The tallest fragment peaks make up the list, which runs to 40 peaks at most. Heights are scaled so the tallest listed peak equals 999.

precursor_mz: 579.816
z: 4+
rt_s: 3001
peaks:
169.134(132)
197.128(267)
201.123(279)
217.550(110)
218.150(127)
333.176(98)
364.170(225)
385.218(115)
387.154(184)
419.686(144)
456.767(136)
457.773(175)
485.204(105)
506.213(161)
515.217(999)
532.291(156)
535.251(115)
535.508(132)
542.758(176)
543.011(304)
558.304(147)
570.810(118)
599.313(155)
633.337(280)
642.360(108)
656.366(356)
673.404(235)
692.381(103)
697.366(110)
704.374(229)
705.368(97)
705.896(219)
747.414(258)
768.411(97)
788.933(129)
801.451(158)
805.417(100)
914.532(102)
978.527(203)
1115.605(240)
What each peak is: 197.128 -> a2; 385.218 -> y3; 532.291 -> y4; 558.304 -> b10 2+; 633.337 -> y5; 656.366 -> b12 2+; 697.366 -> b6; 704.374 -> y6; 705.368 -> y13 2+; 705.896 -> b13 2+; 747.414 -> b14-H2O 2+; 801.451 -> y15-H2O 2+; 805.417 -> y7; 978.527 -> b9; 1115.605 -> b10
Shortlist:
1) [-17.0265]-QITNTRPLAHPVVTTATFHTK - 99%
Mods: cyclisation to pyroglutamate on the N-terminus
Formula: C104H166N30O30
Matched intensity: 39%
Cleavages seen: 11 of 20
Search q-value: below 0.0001
Protein: Selenocysteine insertion sequence-binding protein 2-like (Secisbp2l, Q6A098)
Residues: 506-526
Organism: Mus musculus
Residues the ladder does not order: Q1-R6, P7-L8, P11-V12, H19-K21

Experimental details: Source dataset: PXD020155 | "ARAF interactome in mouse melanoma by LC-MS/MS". Material from Mus musculus was analysed. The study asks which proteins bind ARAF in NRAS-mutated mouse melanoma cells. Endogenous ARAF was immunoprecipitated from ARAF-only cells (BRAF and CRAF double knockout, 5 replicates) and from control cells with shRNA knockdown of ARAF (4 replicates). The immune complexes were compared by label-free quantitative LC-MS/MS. Sample conditions: strain: NRAS-mutated mouse melanoma cells; material: cultured melanoma cells; medium: HAM F-12 with 10% fetal bovine serum; extract: anti-ARAF immunoprecipitation, on-bead tryptic digest. Proteolysis was carried out with trypsin. Tandem mass spectra were obtained on Q Exactive HF-X by means of HCD fragmentation.